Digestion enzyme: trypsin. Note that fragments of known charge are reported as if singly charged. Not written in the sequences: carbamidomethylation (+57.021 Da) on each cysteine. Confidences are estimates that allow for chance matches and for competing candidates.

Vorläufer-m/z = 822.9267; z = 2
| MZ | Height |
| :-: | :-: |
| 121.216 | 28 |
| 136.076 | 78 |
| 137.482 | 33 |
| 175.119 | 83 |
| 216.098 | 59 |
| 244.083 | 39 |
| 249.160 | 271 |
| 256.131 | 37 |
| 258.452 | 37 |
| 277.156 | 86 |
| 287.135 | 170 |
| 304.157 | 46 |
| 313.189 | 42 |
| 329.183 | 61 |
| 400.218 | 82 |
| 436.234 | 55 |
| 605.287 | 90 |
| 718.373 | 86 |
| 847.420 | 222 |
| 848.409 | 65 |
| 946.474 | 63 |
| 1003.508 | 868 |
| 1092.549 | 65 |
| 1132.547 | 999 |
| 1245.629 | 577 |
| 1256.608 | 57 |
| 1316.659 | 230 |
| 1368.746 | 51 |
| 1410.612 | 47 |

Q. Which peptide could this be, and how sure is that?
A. LSQALEGVELTAEER, probability 0.99

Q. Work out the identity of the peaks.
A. y1 175.12, int. SQ 216.10, y2-NH3 287.14, y2 304.16, int. QAL 313.19, b3 329.18, b4 400.22, y5 605.29, y6 718.37, y7 847.42, y8 946.47, y9 1003.51, y10 1132.55, y11 1245.63, y12 1316.66

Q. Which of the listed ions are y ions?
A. y1, y2, y5, y6, y7, y8, y9, y10, y11 and y12.

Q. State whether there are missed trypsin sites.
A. None.

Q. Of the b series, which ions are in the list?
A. b3 and b4.